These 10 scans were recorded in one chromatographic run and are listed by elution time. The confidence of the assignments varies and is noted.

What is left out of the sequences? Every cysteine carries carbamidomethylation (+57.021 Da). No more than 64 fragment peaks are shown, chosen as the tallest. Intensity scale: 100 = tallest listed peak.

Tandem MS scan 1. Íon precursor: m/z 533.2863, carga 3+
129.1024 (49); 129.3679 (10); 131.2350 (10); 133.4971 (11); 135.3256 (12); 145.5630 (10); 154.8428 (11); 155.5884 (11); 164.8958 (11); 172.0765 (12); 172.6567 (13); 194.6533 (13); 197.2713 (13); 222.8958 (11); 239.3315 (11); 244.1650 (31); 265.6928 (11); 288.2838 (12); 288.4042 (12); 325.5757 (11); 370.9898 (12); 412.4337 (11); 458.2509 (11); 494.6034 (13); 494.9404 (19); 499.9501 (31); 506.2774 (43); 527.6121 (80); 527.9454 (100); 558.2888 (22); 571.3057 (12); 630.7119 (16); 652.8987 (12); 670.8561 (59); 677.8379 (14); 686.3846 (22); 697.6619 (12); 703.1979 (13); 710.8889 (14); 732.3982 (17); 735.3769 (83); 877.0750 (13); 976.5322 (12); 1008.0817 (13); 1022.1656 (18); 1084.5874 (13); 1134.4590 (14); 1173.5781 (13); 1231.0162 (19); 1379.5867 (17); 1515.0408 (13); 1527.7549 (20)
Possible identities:
1. KEVTEPK(+100.02)KADQPK 98%
PTMs: succinylation on K7
Chemical formula: C69H116N18O25
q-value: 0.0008
Organism: Saccharomyces cerevisiae
Order not shown by the fragments: V3-E5, P6-K7, A9-Q11, P12-K13
Ions assigned:
129.1024 (49) = y1-18; 129.3679 (10) = unassigned; 131.2350 (10) = unassigned; 133.4971 (11) = unassigned; 135.3256 (12) = unassigned; 145.5630 (10) = unassigned; 154.8428 (11) = unassigned; 155.5884 (11) = unassigned; 164.8958 (11) = unassigned; 172.0765 (12) = unassigned; 172.6567 (13) = unassigned; 194.6533 (13) = unassigned; 197.2713 (13) = unassigned; 222.8958 (11) = unassigned; 239.3315 (11) = unassigned; 244.1650 (31) = y2; 265.6928 (11) = unassigned; 288.2838 (12) = unassigned; 288.4042 (12) = unassigned; 325.5757 (11) = unassigned; 370.9898 (12) = unassigned; 412.4337 (11) = unassigned; 458.2509 (11) = unassigned; 494.6034 (13) = unassigned; 494.9404 (19) = unassigned; 499.9501 (31) = unassigned; 506.2774 (43) = y8(2+); 527.6121 (80) = precursor-17(3+); 527.9454 (100) = precursor-17(3+) iso1; 558.2888 (22) = y5; 571.3057 (12) = unassigned; 630.7119 (16) = unassigned; 652.8987 (12) = unassigned; 670.8561 (59) = y11(2+); 677.8379 (14) = unassigned; 686.3846 (22) = y6; 697.6619 (12) = unassigned; 703.1979 (13) = unassigned; 710.8889 (14) = unassigned; 732.3982 (17) = unassigned; 735.3769 (83) = y12(2+); 877.0750 (13) = unassigned; 976.5322 (12) = unassigned; 1008.0817 (13) = unassigned; 1022.1656 (18) = unassigned; 1084.5874 (13) = unassigned; 1134.4590 (14) = unassigned; 1173.5781 (13) = unassigned; 1231.0162 (19) = unassigned; 1379.5867 (17) = unassigned; 1515.0408 (13) = unassigned; 1527.7549 (20) = unassigned

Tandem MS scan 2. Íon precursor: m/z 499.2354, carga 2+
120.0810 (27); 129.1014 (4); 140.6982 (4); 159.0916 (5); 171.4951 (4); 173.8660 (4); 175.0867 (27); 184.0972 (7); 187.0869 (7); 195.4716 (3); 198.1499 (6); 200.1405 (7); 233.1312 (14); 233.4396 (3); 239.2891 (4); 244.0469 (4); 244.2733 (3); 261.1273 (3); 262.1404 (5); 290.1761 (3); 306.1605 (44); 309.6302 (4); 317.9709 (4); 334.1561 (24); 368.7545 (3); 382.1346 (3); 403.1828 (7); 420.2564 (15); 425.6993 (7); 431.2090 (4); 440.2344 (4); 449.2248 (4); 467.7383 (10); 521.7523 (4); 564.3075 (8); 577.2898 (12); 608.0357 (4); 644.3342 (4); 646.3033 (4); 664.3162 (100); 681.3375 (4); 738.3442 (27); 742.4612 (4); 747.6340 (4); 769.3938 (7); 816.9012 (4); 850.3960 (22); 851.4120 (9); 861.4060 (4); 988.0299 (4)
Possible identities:
1. FWSSK(+100.02)KD 90%
PTMs: succinylation on K5
Chemical formula: C46H64N10O15
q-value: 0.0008
Organism: Saccharomyces cerevisiae
Order not shown by the fragments: S4-K5, K6-D7
Ions assigned:
120.0810 (27) = imm(F); 129.1014 (4) = unassigned; 140.6982 (4) = unassigned; 159.0916 (5) = imm(W); 171.4951 (4) = unassigned; 173.8660 (4) = unassigned; 175.0867 (27) = unassigned; 184.0972 (7) = unassigned; 187.0869 (7) = unassigned; 195.4716 (3) = unassigned; 198.1499 (6) = unassigned; 200.1405 (7) = unassigned; 233.1312 (14) = unassigned; 233.4396 (3) = unassigned; 239.2891 (4) = unassigned; 244.0469 (4) = unassigned; 244.2733 (3) = unassigned; 261.1273 (3) = unassigned; 262.1404 (5) = y2; 290.1761 (3) = unassigned; 306.1605 (44) = a2; 309.6302 (4) = unassigned; 317.9709 (4) = unassigned; 334.1561 (24) = b2; 368.7545 (3) = unassigned; 382.1346 (3) = unassigned; 403.1828 (7) = SSK(+100.02) internal; 420.2564 (15) = unassigned; 425.6993 (7) = y6(2+); 431.2090 (4) = unassigned; 440.2344 (4) = unassigned; 449.2248 (4) = unassigned; 467.7383 (10) = unassigned; 521.7523 (4) = unassigned; 564.3075 (8) = unassigned; 577.2898 (12) = y4; 608.0357 (4) = unassigned; 644.3342 (4) = unassigned; 646.3033 (4) = y5-18; 664.3162 (100) = y5; 681.3375 (4) = unassigned; 738.3442 (27) = unassigned; 742.4612 (4) = unassigned; 747.6340 (4) = unassigned; 769.3938 (7) = unassigned; 816.9012 (4) = unassigned; 850.3960 (22) = y6; 851.4120 (9) = unassigned; 861.4060 (4) = unassigned; 988.0299 (4) = unassigned

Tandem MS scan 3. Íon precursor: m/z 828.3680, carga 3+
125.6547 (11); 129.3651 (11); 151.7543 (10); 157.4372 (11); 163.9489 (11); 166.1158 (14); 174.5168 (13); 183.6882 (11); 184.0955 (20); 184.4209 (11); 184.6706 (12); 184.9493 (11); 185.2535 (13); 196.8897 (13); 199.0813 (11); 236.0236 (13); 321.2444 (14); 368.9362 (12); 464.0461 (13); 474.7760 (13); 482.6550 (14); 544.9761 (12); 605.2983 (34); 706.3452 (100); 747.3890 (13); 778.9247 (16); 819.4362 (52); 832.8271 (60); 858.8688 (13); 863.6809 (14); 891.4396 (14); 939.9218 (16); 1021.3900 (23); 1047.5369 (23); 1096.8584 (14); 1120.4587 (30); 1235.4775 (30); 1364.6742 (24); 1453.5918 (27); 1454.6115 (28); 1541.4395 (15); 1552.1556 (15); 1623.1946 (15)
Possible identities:
1. AHSCNNSSYVDSNK(+100.02)ITQGSGTR 90%
PTMs: succinylation on K14
Chemical formula: C98H155N33O41S
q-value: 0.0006
Organism: Saccharomyces cerevisiae
Order not shown by the fragments: A1-Y9, S12-N13, Q17-R22
Ions assigned:
125.6547 (11) = unassigned; 129.3651 (11) = unassigned; 151.7543 (10) = unassigned; 157.4372 (11) = unassigned; 163.9489 (11) = unassigned; 166.1158 (14) = unassigned; 174.5168 (13) = unassigned; 183.6882 (11) = unassigned; 184.0955 (20) = unassigned; 184.4209 (11) = unassigned; 184.6706 (12) = unassigned; 184.9493 (11) = unassigned; 185.2535 (13) = unassigned; 196.8897 (13) = unassigned; 199.0813 (11) = unassigned; 236.0236 (13) = unassigned; 321.2444 (14) = unassigned; 368.9362 (12) = unassigned; 464.0461 (13) = unassigned; 474.7760 (13) = unassigned; 482.6550 (14) = unassigned; 544.9761 (12) = unassigned; 605.2983 (34) = y6; 706.3452 (100) = y7; 747.3890 (13) = unassigned; 778.9247 (16) = unassigned; 819.4362 (52) = y8; 832.8271 (60) = b14(2+); 858.8688 (13) = unassigned; 863.6809 (14) = unassigned; 891.4396 (14) = unassigned; 939.9218 (16) = unassigned; 1021.3900 (23) = b9; 1047.5369 (23) = y9; 1096.8584 (14) = unassigned; 1120.4587 (30) = b10; 1235.4775 (30) = b11; 1364.6742 (24) = unassigned; 1453.5918 (27) = unassigned; 1454.6115 (28) = unassigned; 1541.4395 (15) = unassigned; 1552.1556 (15) = unassigned; 1623.1946 (15) = unassigned

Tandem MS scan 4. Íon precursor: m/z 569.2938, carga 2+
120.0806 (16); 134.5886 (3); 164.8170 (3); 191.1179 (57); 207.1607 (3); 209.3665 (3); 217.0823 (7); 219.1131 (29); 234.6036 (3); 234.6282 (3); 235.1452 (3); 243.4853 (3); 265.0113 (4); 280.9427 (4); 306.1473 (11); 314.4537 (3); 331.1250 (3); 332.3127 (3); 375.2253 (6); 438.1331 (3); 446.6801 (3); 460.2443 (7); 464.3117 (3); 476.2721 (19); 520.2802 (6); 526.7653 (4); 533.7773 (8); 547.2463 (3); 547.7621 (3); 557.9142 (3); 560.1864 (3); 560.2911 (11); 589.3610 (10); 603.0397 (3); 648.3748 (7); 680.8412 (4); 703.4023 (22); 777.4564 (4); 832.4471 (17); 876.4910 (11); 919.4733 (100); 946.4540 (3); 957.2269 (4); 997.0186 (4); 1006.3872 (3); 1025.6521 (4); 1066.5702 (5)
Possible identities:
1. AFSENITKK(+100.02) 60%
2. AFSENITK(+100.02)K 35%
Organism: Saccharomyces cerevisiae
Ions assigned, taking the likeliest candidate:
120.0806 (16) = imm(F); 134.5886 (3) = unassigned; 164.8170 (3) = unassigned; 191.1179 (57) = a2; 207.1607 (3) = unassigned; 209.3665 (3) = unassigned; 217.0823 (7) = SE internal; 219.1131 (29) = b2; 234.6036 (3) = unassigned; 234.6282 (3) = unassigned; 235.1452 (3) = unassigned; 243.4853 (3) = unassigned; 265.0113 (4) = unassigned; 280.9427 (4) = unassigned; 306.1473 (11) = b3; 314.4537 (3) = unassigned; 331.1250 (3) = SEN internal; 332.3127 (3) = unassigned; 375.2253 (6) = y2; 438.1331 (3) = unassigned; 446.6801 (3) = unassigned; 460.2443 (7) = y7(2+); 464.3117 (3) = unassigned; 476.2721 (19) = y3; 520.2802 (6) = unassigned; 526.7653 (4) = unassigned; 533.7773 (8) = y8(2+); 547.2463 (3) = unassigned; 547.7621 (3) = unassigned; 557.9142 (3) = unassigned; 560.1864 (3) = unassigned; 560.2911 (11) = precursor-18(2+); 589.3610 (10) = y4; 603.0397 (3) = unassigned; 648.3748 (7) = unassigned; 680.8412 (4) = unassigned; 703.4023 (22) = y5; 777.4564 (4) = unassigned; 832.4471 (17) = y6; 876.4910 (11) = unassigned; 919.4733 (100) = y7; 946.4540 (3) = unassigned; 957.2269 (4) = unassigned; 997.0186 (4) = unassigned; 1006.3872 (3) = unassigned; 1025.6521 (4) = unassigned; 1066.5702 (5) = unassigned

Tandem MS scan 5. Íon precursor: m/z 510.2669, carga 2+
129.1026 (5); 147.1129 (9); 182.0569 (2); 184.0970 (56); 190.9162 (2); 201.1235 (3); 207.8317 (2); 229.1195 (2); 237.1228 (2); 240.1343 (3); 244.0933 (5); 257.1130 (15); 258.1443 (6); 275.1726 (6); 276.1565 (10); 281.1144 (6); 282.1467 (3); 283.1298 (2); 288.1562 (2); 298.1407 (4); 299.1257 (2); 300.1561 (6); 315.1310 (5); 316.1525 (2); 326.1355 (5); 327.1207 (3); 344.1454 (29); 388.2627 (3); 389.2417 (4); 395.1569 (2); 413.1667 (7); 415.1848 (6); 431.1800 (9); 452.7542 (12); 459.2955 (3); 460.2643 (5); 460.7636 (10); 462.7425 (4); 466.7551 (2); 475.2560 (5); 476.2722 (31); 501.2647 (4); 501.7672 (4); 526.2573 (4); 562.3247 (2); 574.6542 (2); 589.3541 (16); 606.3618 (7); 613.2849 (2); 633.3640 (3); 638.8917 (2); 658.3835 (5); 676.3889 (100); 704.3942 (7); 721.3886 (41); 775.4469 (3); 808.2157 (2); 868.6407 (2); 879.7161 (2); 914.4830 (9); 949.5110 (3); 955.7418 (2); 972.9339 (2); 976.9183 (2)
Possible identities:
1. DK(+100.02)SISLEK 99%
PTMs: succinylation on K2
Chemical formula: C43H74N10O18
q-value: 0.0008
Organism: Saccharomyces cerevisiae
Order not shown by the fragments: none
Ions assigned:
129.1026 (5) = y1-18; 147.1129 (9) = y1; 182.0569 (2) = unassigned; 184.0970 (56) = unassigned; 190.9162 (2) = unassigned; 201.1235 (3) = SI internal; 207.8317 (2) = unassigned; 229.1195 (2) = unassigned; 237.1228 (2) = unassigned; 240.1343 (3) = unassigned; 244.0933 (5) = unassigned; 257.1130 (15) = unassigned; 258.1443 (6) = y2-18; 275.1726 (6) = unassigned; 276.1565 (10) = y2; 281.1144 (6) = unassigned; 282.1467 (3) = unassigned; 283.1298 (2) = unassigned; 288.1562 (2) = SIS internal; 298.1407 (4) = unassigned; 299.1257 (2) = unassigned; 300.1561 (6) = unassigned; 315.1310 (5) = unassigned; 316.1525 (2) = b5(2+); 326.1355 (5) = b2-18; 327.1207 (3) = b2-17; 344.1454 (29) = b2; 388.2627 (3) = unassigned; 389.2417 (4) = y3; 395.1569 (2) = unassigned; 413.1667 (7) = b3-18; 415.1848 (6) = unassigned; 431.1800 (9) = b3; 452.7542 (12) = y7(2+); 459.2955 (3) = unassigned; 460.2643 (5) = unassigned; 460.7636 (10) = unassigned; 462.7425 (4) = unassigned; 466.7551 (2) = unassigned; 475.2560 (5) = unassigned; 476.2722 (31) = y4; 501.2647 (4) = precursor-18(2+); 501.7672 (4) = precursor-18(2+) iso1; 526.2573 (4) = b4-18; 562.3247 (2) = unassigned; 574.6542 (2) = unassigned; 589.3541 (16) = y5; 606.3618 (7) = unassigned; 613.2849 (2) = b5-18; 633.3640 (3) = unassigned; 638.8917 (2) = unassigned; 658.3835 (5) = y6-18; 676.3889 (100) = y6; 704.3942 (7) = unassigned; 721.3886 (41) = unassigned; 775.4469 (3) = unassigned; 808.2157 (2) = unassigned; 868.6407 (2) = unassigned; 879.7161 (2) = unassigned; 914.4830 (9) = unassigned; 949.5110 (3) = unassigned; 955.7418 (2) = unassigned; 972.9339 (2) = unassigned; 976.9183 (2) = unassigned

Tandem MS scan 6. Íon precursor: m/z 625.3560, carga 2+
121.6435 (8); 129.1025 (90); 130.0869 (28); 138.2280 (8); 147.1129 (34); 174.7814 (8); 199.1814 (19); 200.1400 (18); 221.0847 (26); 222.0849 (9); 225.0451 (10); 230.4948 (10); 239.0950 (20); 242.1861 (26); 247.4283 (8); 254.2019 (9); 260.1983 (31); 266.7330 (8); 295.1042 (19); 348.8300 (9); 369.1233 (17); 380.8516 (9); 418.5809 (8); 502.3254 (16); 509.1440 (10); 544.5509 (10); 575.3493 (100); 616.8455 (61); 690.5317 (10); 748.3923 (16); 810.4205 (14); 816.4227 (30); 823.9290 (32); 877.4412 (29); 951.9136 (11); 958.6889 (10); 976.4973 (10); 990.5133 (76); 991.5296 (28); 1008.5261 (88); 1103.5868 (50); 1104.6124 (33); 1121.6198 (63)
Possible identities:
1. KLYK(+100.02)DEIIK 99%
PTMs: succinylation on K4
Chemical formula: C58H96N12O18
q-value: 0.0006
Organism: Saccharomyces cerevisiae
Order not shown by the fragments: Y3-D5
Ions assigned:
121.6435 (8) = unassigned; 129.1025 (90) = y1-18; 130.0869 (28) = y1-17; 138.2280 (8) = unassigned; 147.1129 (34) = y1; 174.7814 (8) = unassigned; 199.1814 (19) = unassigned; 200.1400 (18) = unassigned; 221.0847 (26) = unassigned; 222.0849 (9) = unassigned; 225.0451 (10) = unassigned; 230.4948 (10) = unassigned; 239.0950 (20) = unassigned; 242.1861 (26) = b2; 247.4283 (8) = unassigned; 254.2019 (9) = unassigned; 260.1983 (31) = y2; 266.7330 (8) = unassigned; 295.1042 (19) = unassigned; 348.8300 (9) = unassigned; 369.1233 (17) = unassigned; 380.8516 (9) = unassigned; 418.5809 (8) = unassigned; 502.3254 (16) = y4; 509.1440 (10) = unassigned; 544.5509 (10) = unassigned; 575.3493 (100) = unassigned; 616.8455 (61) = precursor-17(2+); 690.5317 (10) = unassigned; 748.3923 (16) = b5; 810.4205 (14) = unassigned; 816.4227 (30) = unassigned; 823.9290 (32) = unassigned; 877.4412 (29) = b6; 951.9136 (11) = unassigned; 958.6889 (10) = unassigned; 976.4973 (10) = unassigned; 990.5133 (76) = b7; 991.5296 (28) = unassigned; 1008.5261 (88) = y7; 1103.5868 (50) = b8; 1104.6124 (33) = unassigned; 1121.6198 (63) = y8

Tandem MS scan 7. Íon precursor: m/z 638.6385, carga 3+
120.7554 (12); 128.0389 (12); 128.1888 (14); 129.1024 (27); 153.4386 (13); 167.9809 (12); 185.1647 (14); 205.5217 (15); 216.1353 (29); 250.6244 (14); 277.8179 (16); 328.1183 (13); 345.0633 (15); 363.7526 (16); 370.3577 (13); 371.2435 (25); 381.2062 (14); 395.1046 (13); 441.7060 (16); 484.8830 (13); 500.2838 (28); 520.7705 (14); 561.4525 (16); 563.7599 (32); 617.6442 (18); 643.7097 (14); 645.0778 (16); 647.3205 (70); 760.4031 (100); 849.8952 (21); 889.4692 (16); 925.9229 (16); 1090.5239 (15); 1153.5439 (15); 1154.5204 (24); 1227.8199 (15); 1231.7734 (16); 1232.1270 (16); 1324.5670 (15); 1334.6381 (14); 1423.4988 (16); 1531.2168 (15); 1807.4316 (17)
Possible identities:
1. SKYGK(+100.02)EM(+15.99)DVLM(+15.99)EPVR 90%
PTMs: succinylation on K5, oxidation on M7 and oxidation on M11
Chemical formula: C81H132N20O29S2
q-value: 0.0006
Organism: Saccharomyces cerevisiae
Order not shown by the fragments: S1-K2, Y3-V9, P13-R15
Ions assigned:
120.7554 (12) = unassigned; 128.0389 (12) = unassigned; 128.1888 (14) = unassigned; 129.1024 (27) = unassigned; 153.4386 (13) = unassigned; 167.9809 (12) = unassigned; 185.1647 (14) = unassigned; 205.5217 (15) = unassigned; 216.1353 (29) = b2; 250.6244 (14) = unassigned; 277.8179 (16) = unassigned; 328.1183 (13) = unassigned; 345.0633 (15) = unassigned; 363.7526 (16) = unassigned; 370.3577 (13) = unassigned; 371.2435 (25) = y3; 381.2062 (14) = unassigned; 395.1046 (13) = unassigned; 441.7060 (16) = unassigned; 484.8830 (13) = unassigned; 500.2838 (28) = y4; 520.7705 (14) = unassigned; 561.4525 (16) = unassigned; 563.7599 (32) = unassigned; 617.6442 (18) = unassigned; 643.7097 (14) = unassigned; 645.0778 (16) = unassigned; 647.3205 (70) = y5; 760.4031 (100) = y6; 849.8952 (21) = y13(2+); 889.4692 (16) = unassigned; 925.9229 (16) = unassigned; 1090.5239 (15) = unassigned; 1153.5439 (15) = unassigned; 1154.5204 (24) = b9; 1227.8199 (15) = unassigned; 1231.7734 (16) = unassigned; 1232.1270 (16) = unassigned; 1324.5670 (15) = unassigned; 1334.6381 (14) = unassigned; 1423.4988 (16) = unassigned; 1531.2168 (15) = unassigned; 1807.4316 (17) = unassigned

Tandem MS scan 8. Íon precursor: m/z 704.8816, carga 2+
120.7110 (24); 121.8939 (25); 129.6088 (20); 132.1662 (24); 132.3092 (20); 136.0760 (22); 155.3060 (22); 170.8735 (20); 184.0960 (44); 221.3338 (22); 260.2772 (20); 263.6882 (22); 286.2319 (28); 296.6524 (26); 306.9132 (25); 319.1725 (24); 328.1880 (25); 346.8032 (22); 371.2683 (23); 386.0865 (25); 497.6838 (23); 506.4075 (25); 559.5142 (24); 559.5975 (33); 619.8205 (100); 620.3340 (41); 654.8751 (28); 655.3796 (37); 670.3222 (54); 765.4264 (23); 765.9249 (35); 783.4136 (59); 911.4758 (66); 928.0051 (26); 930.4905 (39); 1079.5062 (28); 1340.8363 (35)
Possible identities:
1. GIVK(+100.02)QIVHDSGR 90%
PTMs: succinylation on K4
Chemical formula: C60H101N19O20
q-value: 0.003
Organism: Saccharomyces cerevisiae
Order not shown by the fragments: G1-I2, V3-K4, V7-D9, S10-R12
Ions assigned:
120.7110 (24) = unassigned; 121.8939 (25) = unassigned; 129.6088 (20) = unassigned; 132.1662 (24) = unassigned; 132.3092 (20) = unassigned; 136.0760 (22) = unassigned; 155.3060 (22) = unassigned; 170.8735 (20) = unassigned; 184.0960 (44) = unassigned; 221.3338 (22) = unassigned; 260.2772 (20) = unassigned; 263.6882 (22) = unassigned; 286.2319 (28) = unassigned; 296.6524 (26) = unassigned; 306.9132 (25) = unassigned; 319.1725 (24) = y3; 328.1880 (25) = unassigned; 346.8032 (22) = unassigned; 371.2683 (23) = unassigned; 386.0865 (25) = unassigned; 497.6838 (23) = unassigned; 506.4075 (25) = unassigned; 559.5142 (24) = unassigned; 559.5975 (33) = unassigned; 619.8205 (100) = y10(2+); 620.3340 (41) = unassigned; 654.8751 (28) = unassigned; 655.3796 (37) = unassigned; 670.3222 (54) = y6; 765.4264 (23) = unassigned; 765.9249 (35) = unassigned; 783.4136 (59) = y7; 911.4758 (66) = y8; 928.0051 (26) = unassigned; 930.4905 (39) = unassigned; 1079.5062 (28) = unassigned; 1340.8363 (35) = unassigned

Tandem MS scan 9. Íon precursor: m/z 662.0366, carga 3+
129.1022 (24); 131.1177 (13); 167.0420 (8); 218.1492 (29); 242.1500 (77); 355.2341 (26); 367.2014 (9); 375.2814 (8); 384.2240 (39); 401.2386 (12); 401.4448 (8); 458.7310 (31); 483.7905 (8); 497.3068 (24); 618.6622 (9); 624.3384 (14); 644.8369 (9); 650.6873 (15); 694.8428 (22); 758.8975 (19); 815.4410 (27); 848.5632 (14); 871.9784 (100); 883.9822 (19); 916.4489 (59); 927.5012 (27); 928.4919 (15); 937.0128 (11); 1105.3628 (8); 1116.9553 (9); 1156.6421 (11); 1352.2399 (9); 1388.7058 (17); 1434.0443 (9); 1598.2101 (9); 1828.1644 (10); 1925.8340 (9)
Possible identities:
1. LQLLKPFK(+100.02)PWDGKDAK 85%
PTMs: succinylation on K8
Chemical formula: C94H146N22O25
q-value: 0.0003
Organism: Saccharomyces cerevisiae
Order not shown by the fragments: P6-K8, P9-D14, A15-K16
Ions assigned:
129.1022 (24) = y1-18; 131.1177 (13) = unassigned; 167.0420 (8) = unassigned; 218.1492 (29) = y2; 242.1500 (77) = b2; 355.2341 (26) = b3; 367.2014 (9) = unassigned; 375.2814 (8) = unassigned; 384.2240 (39) = unassigned; 401.2386 (12) = unassigned; 401.4448 (8) = unassigned; 458.7310 (31) = y8(2+); 483.7905 (8) = unassigned; 497.3068 (24) = unassigned; 618.6622 (9) = unassigned; 624.3384 (14) = y15(3+); 644.8369 (9) = unassigned; 650.6873 (15) = unassigned; 694.8428 (22) = y11(2+); 758.8975 (19) = y12(2+); 815.4410 (27) = y13(2+); 848.5632 (14) = unassigned; 871.9784 (100) = y14(2+); 883.9822 (19) = b14(2+); 916.4489 (59) = y8; 927.5012 (27) = y15-17(2+); 928.4919 (15) = unassigned; 937.0128 (11) = unassigned; 1105.3628 (8) = unassigned; 1116.9553 (9) = unassigned; 1156.6421 (11) = unassigned; 1352.2399 (9) = unassigned; 1388.7058 (17) = y11; 1434.0443 (9) = unassigned; 1598.2101 (9) = unassigned; 1828.1644 (10) = unassigned; 1925.8340 (9) = unassigned

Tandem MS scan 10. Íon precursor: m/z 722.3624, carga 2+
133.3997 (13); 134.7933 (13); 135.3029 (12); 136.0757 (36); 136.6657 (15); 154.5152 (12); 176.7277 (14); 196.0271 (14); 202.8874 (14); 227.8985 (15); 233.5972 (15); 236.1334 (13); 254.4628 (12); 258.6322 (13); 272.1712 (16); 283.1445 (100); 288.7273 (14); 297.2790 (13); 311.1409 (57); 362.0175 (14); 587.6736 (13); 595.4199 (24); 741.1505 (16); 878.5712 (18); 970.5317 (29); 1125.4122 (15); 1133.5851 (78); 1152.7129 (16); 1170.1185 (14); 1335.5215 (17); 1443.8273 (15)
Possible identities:
1. YFYEDLK(+100.02)LPR 90%
PTMs: succinylation on K7
Chemical formula: C69H98N14O20
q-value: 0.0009
Organism: Saccharomyces cerevisiae
Order not shown by the fragments: Y1-F2, E4-L8, P9-R10
Ions assigned:
133.3997 (13) = unassigned; 134.7933 (13) = unassigned; 135.3029 (12) = unassigned; 136.0757 (36) = imm(Y); 136.6657 (15) = unassigned; 154.5152 (12) = unassigned; 176.7277 (14) = unassigned; 196.0271 (14) = unassigned; 202.8874 (14) = unassigned; 227.8985 (15) = unassigned; 233.5972 (15) = unassigned; 236.1334 (13) = unassigned; 254.4628 (12) = unassigned; 258.6322 (13) = unassigned; 272.1712 (16) = y2; 283.1445 (100) = a2; 288.7273 (14) = unassigned; 297.2790 (13) = unassigned; 311.1409 (57) = b2; 362.0175 (14) = unassigned; 587.6736 (13) = unassigned; 595.4199 (24) = unassigned; 741.1505 (16) = unassigned; 878.5712 (18) = unassigned; 970.5317 (29) = y7; 1125.4122 (15) = unassigned; 1133.5851 (78) = y8; 1152.7129 (16) = unassigned; 1170.1185 (14) = unassigned; 1335.5215 (17) = unassigned; 1443.8273 (15) = unassigned

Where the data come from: Organism of origin: Saccharomyces cerevisiae. The study maps lysine succinylation of proteins in purified mitochondria of Saccharomyces cerevisiae. Mitoplasts from wild type and an LSC1 deletion strain (succinyl-CoA ligase subunit) were analysed in biological triplicates, with anti-succinyllysine enrichment and a protein background aliquot. Sample conditions: material: mitochondria (mitoplasts); genotype: wild type; extract: anti-succinyllysine enrichment. Digest: trypsin. The peptide ions were fragmented by HCD; the mass spectrometer was LTQ Orbitrap Elite.